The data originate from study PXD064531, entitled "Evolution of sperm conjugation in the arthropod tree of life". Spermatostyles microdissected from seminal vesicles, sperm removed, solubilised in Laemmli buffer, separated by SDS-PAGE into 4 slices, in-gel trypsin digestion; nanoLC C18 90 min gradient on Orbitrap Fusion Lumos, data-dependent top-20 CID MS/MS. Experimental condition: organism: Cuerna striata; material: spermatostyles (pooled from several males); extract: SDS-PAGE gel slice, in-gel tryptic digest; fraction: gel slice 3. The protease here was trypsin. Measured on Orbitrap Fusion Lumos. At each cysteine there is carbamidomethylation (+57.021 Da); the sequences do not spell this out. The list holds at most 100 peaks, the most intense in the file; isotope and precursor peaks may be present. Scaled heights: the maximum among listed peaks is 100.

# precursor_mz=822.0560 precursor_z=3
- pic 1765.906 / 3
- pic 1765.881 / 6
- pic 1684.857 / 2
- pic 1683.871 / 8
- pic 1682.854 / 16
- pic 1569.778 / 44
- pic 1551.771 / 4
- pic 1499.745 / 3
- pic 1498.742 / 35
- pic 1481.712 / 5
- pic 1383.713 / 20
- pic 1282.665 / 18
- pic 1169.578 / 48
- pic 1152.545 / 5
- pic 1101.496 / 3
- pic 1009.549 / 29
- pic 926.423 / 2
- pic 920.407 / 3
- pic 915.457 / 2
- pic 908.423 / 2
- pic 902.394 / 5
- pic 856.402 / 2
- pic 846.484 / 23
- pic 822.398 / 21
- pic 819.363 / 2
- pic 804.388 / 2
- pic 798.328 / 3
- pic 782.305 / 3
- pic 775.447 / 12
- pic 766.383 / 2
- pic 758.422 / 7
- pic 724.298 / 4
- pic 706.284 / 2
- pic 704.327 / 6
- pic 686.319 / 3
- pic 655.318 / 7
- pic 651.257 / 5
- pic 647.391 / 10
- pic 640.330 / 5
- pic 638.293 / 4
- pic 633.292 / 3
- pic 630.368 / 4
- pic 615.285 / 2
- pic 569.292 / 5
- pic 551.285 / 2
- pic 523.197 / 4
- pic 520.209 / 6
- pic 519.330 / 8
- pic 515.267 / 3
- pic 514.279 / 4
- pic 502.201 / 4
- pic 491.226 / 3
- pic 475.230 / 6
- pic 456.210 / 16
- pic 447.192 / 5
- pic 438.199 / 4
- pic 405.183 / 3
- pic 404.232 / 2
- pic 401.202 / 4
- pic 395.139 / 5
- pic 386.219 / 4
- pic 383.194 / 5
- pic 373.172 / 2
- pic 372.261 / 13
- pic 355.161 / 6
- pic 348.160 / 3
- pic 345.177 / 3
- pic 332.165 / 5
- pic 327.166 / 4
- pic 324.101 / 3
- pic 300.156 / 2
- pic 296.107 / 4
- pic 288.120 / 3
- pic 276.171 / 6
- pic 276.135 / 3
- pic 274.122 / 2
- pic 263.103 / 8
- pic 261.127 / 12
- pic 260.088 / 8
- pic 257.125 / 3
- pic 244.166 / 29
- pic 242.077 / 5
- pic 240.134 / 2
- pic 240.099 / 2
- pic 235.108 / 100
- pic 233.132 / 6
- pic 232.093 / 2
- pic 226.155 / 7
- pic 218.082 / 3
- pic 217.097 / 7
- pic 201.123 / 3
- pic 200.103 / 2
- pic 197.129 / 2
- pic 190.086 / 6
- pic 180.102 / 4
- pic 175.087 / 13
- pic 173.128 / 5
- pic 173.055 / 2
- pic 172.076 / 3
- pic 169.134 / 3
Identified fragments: [(244.166, "y2"), (372.261, "y3"), (519.330, "y4"), (647.391, "y5"), (775.447, "y6"), (846.484, "y7"), (1009.549, "y8"), (1169.578, "y9"), (1282.665, "y10"), (1383.713, "y11"), (1498.742, "y12"), (1569.778, "y13"), (1682.854, "y14"), (915.457, "y15++"), (263.103, "b2"), (782.305, "b7"), (226.155, "y2-H2O"), (630.368, "y5-NH3"), (758.422, "y6-NH3"), (1152.545, "y9-NH3"), (1481.712, "y12-NH3"), (1551.771, "y13-H2O"), (1765.906, "y15-CH4SO"), (235.108, "a2"), (173.055, "int(N[+0.9840]G)"), (173.128, "int(SL-CO)"), (200.103, "int(AQ)"), (201.123, "int(SL)"), (233.132, "int(LM[+15.9949]-CO)"), (242.077, "int(N[+0.9840]GS-H2O)"), (257.125, "int(QQ)"), (260.088, "int(N[+0.9840]GS)"), (261.127, "int(LM[+15.9949])"), (274.122, "int(LC)"), (276.135, "int(QF)"), (276.171, "int(FK)"), (288.120, "int(ADT)"), (296.107, "int(CY-CO)"), (300.156, "int(LAD)"), (324.101, "int(CY)"), (332.165, "int(M[+15.9949]LA)"), (348.160, "int(SLM[+15.9949])"), (373.172, "int(N[+0.9840]GSL)"), (395.139, "int(CYA)"), (401.202, "int(LADT)"), (404.232, "int(QFK)"), (405.183, "int(GSLM[+15.9949])"), (447.192, "int(M[+15.9949]LAD)"), (475.230, "int(AQQF)"), (491.226, "int(YAQQ)"), (523.197, "int(CYAQ)"), (1499.745, "y12 isotope"), (1683.871, "y14 isotope")]
Peptide call: DFN[+0.9840]GSLM[+15.9949]LADTLCYAQQFKPK
Estimated confidence: strong, 95%
Alternatives: none in contention
Chemical formula: C109H166N26O35S2; Monoisotopic mass: 2463.1450 Da; Matched intensity: 73%; Observed mass: 2463.146 Da; Stretches of unproven order: D1-F2, N3-L6, P20-K21